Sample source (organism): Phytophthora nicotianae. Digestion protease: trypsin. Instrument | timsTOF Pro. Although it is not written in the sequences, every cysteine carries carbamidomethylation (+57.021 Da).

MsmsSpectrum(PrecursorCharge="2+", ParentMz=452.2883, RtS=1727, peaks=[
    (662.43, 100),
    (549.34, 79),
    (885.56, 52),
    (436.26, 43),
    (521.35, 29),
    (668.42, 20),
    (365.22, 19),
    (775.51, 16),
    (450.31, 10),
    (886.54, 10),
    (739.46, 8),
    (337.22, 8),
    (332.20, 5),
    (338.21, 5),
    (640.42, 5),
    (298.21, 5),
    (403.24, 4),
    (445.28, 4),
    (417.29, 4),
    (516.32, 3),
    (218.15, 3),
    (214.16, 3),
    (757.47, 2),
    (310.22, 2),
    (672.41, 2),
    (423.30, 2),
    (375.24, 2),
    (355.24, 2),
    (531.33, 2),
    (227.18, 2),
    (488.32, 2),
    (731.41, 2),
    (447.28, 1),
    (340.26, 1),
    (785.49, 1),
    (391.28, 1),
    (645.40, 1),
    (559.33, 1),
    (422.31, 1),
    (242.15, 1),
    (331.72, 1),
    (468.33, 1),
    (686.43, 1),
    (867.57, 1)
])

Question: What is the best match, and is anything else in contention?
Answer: QIILAFAK, 0.99

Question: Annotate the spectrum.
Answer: [(214.16, "a2+"), (218.15, "y2+"), (227.18, "internal-II"), (242.15, "b2+"), (298.21, "internal-ILA"), (331.72, "y6++"), (332.20, "internal-LAF"), (337.22, "b3-H2O+"), (338.21, "b3-NH3+"), (355.24, "b3+"), (365.22, "y3+"), (403.24, "internal-LAFA"), (436.26, "y4+"), (445.28, "internal-ILAF"), (450.31, "b4-H2O+"), (521.35, "b5-H2O+"), (549.34, "y5+"), (645.40, "y6-NH3+"), (662.43, "y6+"), (668.42, "b6-H2O+"), (686.43, "b6+"), (739.46, "b7-H2O+"), (757.47, "b7+"), (775.51, "y7+")]

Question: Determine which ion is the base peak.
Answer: The peak at m/z 662.43 comes from y6+, that is, the last 6 residues (ILAFAK), charge 1+.

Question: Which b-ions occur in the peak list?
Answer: b2, b3, b6 and b7.

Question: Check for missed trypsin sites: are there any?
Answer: It has none.

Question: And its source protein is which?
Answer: Uncharacterized protein (AM587_10009344, W2NBK9), residues 146 to 153 (shared; other genes: 1).